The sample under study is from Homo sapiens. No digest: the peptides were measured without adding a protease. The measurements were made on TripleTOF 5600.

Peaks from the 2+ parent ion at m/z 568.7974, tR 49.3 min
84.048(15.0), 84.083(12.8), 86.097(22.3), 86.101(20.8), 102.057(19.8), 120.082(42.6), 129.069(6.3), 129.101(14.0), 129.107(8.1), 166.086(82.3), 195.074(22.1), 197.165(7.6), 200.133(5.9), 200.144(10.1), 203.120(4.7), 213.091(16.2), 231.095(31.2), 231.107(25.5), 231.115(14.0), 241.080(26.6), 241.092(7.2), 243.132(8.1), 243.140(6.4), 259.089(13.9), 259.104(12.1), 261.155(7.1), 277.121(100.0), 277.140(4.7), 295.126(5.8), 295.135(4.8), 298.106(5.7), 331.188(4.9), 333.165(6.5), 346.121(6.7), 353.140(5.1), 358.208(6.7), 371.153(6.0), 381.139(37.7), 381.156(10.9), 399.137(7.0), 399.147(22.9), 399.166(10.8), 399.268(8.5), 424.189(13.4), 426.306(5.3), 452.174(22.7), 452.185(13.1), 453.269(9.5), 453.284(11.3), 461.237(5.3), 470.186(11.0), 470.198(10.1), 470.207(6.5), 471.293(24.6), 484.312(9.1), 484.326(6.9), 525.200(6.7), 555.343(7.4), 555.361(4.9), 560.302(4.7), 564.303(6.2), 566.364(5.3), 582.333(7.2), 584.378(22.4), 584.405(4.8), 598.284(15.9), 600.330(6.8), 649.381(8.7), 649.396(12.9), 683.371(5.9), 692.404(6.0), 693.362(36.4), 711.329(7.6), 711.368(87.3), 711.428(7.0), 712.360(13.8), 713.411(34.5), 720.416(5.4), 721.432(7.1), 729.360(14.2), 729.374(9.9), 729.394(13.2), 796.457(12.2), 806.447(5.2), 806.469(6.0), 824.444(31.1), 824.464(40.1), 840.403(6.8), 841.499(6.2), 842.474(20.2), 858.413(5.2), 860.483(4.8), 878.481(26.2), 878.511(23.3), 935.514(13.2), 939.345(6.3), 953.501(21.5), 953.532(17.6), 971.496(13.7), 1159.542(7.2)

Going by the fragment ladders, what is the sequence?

Neutral precursor mass: 1135.580 Da, from m/z 568.7974 at charge 2+.

y-ion ladder, read starting at the C-terminus, from H2O plus a proton (19.018):
y1 166.086: +147.068 = F
y2 295.126: +129.040 = E
y 649.396: +354.270 = a gap, not read here
y 720.416: +71.020 = A
Difference between MH+ and the last y ion: 416.17 = a gap, not read here

Start at 1.007 (a proton) and follow the b series from the N-terminus:
b2 259.089: +258.082 = perhaps E + E
b 729.374: +470.285 = a gap, not read here
b 842.474: +113.100 = L/I
From the final b ion to the full peptide (MH+, water subtracted): 276.10 = a gap (could be E + F, in either order)

Joining the ladders at b 259.089 and y 720.416: 158.09 = a gap, not read here
Joining the ladders at b 729.374 and y 649.396: 241.18 = a gap (could be K + L/I, in either order)

Together the steps give [258.082 Da][158.09 Da]A[241.18 Da]LEF, with each open stretch written as its mass. L is written for L/I.

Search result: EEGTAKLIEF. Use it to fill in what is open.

The gap of 258.082 is EE, calculated 258.085.
The gap of 158.09 is GT, calculated 158.069.
The gap of 241.18 is KL, calculated 241.179.
The peptide's calculated mass is 1135.576 Da.

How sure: 0.99
Fragment annotation:
y2-H2O	277.121
b7-H2O	711.368
y1	166.086
imm F	120.082
a2	231.095
b8-H2O	824.444
b2-H2O	241.080
y8	878.511
b4-H2O	399.147
imm L/I	86.097
b9-H2O	953.501
b8	842.474
b6-H2O	598.284
b2	259.089
b7-NH3	712.360
b9	971.496
y5	649.396
b5-H2O	470.186
b7	729.374
internal KLIE	484.312
internal IE	243.132
internal GTAK	358.208
y2	295.126
b3-H2O	298.106
y6	720.416
internal AKLI	426.306
y8-H2O	860.483